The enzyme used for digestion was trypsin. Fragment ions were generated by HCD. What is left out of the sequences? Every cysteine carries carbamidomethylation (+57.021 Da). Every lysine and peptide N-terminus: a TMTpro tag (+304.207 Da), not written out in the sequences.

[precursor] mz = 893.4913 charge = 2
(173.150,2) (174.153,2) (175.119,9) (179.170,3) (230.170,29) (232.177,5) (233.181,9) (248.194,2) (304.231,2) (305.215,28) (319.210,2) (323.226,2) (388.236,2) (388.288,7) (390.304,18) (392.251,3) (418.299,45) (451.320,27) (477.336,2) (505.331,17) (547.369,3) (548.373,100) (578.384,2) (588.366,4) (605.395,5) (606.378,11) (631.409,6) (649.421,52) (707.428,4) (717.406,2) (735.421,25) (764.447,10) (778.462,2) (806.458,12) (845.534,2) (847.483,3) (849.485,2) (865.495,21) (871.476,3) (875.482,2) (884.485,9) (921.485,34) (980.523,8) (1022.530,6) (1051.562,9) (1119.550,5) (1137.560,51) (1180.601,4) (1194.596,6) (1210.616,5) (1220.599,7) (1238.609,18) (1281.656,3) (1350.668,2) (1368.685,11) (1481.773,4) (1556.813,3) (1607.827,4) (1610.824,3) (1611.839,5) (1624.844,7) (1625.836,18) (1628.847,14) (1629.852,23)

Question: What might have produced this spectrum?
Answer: LSTEADTDTPK - very strong, 99%

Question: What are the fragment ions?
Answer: cleaved tag 305.215 | a1 390.304 | b1 418.299 | y1 451.320 | a2 477.336 | b2 505.331 | y2 548.373 | a3 578.384 | b3-H2O 588.366 | b3 606.378 | y3-H2O 631.409 | y3 649.421 | a4 707.428 | b4-H2O 717.406 | b4 735.421 | y4 764.447 | a5 778.462 | b5 806.458 | y5-H2O 847.483 | y5 865.495 | p-H2O++ 884.485 | b6 921.485 | y6 980.523 | b7 1022.530 | y7 1051.562 | b8-H2O 1119.550 | b8 1137.560 | y8 1180.601 | a9 1210.616 | b9-H2O 1220.599 | b9 1238.609 | y9 1281.656 | y10-H2O 1350.668 | y10 1368.685

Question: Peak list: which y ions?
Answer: y1, y2, y3, y4, y5, y6, y7, y8, y9 and y10.

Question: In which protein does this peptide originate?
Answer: Histone-lysine N-methyltransferase SETD2 (SETD2, Q9BYW2, Homo sapiens), residues 1864 to 1874.

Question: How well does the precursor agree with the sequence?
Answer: Since the calculated m/z is 893.4899, the error works out to +1.5 ppm.